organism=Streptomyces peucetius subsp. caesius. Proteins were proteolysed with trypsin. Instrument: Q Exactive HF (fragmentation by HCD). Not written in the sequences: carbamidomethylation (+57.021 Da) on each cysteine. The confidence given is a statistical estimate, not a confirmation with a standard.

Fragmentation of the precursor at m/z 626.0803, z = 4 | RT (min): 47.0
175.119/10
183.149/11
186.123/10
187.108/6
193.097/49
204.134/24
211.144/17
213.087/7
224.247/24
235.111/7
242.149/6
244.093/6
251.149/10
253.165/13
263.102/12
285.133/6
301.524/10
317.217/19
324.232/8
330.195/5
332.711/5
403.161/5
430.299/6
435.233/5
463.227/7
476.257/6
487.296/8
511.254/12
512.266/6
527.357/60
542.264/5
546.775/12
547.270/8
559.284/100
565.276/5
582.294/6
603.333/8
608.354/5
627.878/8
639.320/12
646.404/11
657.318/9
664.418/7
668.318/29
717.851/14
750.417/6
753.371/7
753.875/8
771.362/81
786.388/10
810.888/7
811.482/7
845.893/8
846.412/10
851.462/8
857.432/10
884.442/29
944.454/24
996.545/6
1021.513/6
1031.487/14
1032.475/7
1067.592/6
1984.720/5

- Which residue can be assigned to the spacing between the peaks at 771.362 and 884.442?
  The gap is 113.080, which matches leucine or isoleucine (L/I), residue mass 113.084.

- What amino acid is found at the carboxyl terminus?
  Lysine (K).

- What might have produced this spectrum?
  1. LRSSDPDIHAAGDVANAFHPLLGK (firm)

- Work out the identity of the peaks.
  183.149 internal PL-28, 186.123 y2-18, 187.108 y2-17, 204.134 y2, 211.144 internal PL, 213.087 internal DP, 244.093 internal AGD, 251.149 internal IH, 253.165 b2-17, 285.133 internal FH, 317.217 y3, 332.711 y6^2, 430.299 y4, 463.227 internal PDIH, 511.254 b9^2, 527.357 y5, 542.264 b5-17, 546.775 b10^2, 559.284 b5, 582.294 b11^2, 639.320 b6-17, 664.418 y6, 668.318 b13^2, 717.851 b14^2, 753.371 b15^2, 753.875 b15^2 13C, 771.362 b7, 811.482 y7, 884.442 b8, 1021.513 b9, 1067.592 y10

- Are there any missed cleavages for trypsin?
  1, after R2.

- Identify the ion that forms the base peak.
  m/z 559.284, ion b5, the first 5 residues (LRSSD), charge 1+.

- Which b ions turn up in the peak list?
  b5, b7, b8, b9, b10, b11, b13, b14 and b15.